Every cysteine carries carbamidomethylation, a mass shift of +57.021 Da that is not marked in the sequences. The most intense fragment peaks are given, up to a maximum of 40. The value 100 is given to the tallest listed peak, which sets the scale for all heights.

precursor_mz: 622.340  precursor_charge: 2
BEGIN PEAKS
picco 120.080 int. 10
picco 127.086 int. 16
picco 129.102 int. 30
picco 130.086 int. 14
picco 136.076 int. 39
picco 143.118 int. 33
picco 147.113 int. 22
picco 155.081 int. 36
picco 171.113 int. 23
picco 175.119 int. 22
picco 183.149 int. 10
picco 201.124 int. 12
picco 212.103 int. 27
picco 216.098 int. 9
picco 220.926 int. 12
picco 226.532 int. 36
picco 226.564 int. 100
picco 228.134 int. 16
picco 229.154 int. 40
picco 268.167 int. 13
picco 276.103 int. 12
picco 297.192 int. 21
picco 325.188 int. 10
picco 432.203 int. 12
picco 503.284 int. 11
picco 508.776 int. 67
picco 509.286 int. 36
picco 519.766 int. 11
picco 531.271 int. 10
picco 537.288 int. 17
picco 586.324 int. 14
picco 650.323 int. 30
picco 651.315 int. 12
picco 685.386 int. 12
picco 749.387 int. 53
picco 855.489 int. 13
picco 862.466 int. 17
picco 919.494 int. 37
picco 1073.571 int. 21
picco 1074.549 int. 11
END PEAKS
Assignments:
y1	147.113
y4	503.284
y5	650.323
y6	749.387
y7	862.466
y8	919.494
y9^2	508.776
y10	1073.571
y10^2	537.288
b2	171.113
b3	228.134
b4	325.188
y1-18	129.102
y1-17	130.086
y2-17	229.154
y5-64	586.324
y6-64	685.386
y8-64	855.489
a2	143.118
a4	297.192
internal-GP-28	127.086
internal-GP	155.081
internal-GPG	212.103
internal-PGL	268.167
First choice: VAGPGLVM[Oxidation]EQVK
Reliability: 0.99
Modified residues: oxidation on M8; Monoisotopic mass: 1242.6642 Da; Explained intensity: 63%; Source protein: L-threonine 3-dehydrogenase (CBS1_05695, A0ABX5QUQ6); Species: Fervidobacterium changbaicum

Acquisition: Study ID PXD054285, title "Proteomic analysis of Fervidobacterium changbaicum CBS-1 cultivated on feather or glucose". Species sampled: Fervidobacterium changbaicum. Recorded for this sample: strain: CBS-1; genome: CP026721. Proteolytic enzyme: trypsin. The data come from Orbitrap Exploris 480.